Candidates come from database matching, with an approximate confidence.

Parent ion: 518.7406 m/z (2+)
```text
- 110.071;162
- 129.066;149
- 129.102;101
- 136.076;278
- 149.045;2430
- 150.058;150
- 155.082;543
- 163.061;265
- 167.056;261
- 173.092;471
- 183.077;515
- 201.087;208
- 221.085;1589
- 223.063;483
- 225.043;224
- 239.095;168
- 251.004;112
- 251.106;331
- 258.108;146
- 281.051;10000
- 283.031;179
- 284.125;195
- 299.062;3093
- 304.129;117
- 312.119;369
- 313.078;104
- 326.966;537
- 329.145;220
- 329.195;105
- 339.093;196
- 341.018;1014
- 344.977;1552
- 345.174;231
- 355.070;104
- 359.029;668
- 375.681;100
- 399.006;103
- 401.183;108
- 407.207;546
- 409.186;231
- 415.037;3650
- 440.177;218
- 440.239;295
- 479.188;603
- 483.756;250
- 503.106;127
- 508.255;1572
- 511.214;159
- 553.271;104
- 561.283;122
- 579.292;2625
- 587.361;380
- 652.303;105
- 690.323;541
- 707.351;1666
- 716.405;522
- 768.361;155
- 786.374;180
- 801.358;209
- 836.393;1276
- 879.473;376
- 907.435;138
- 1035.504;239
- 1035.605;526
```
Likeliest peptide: EAEQATRTM, 0.99
PTMs: none; Theoretical neutral mass: 1035.4655 Da; Precursor mass error: +1.1 ppm; Intensity explained: 27%; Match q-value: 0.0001; Protein: Complement C3 (C3, P01024); Location: 433-441; Observed mass: 1035.467 Da
Interpreted peaks: 150.058 (y1) | 251.106 (y2) | 407.207 (y3) | 508.255 (y4) | 579.292 (y5) | 707.351 (y6) | 836.393 (y7) | 907.435 (y8) | 201.087 (b2) | 786.374 (b7) | 561.283 (y5-H2O) | 690.323 (y6-NH3) | 345.174 (y6-H2O++) | 183.077 (b2-H2O) | 312.119 (b3-H2O) | 440.177 (b4-H2O) | 511.214 (b5-H2O) | 768.361 (b7-H2O) | 173.092 (a2) | 329.145 (internal AEQ) | 329.195 (internal ATR)

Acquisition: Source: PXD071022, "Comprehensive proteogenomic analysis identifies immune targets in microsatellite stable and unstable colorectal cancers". The sample was sourced from Homo sapiens. No digest: the peptides were measured without adding a protease. The data come from Orbitrap Ascend.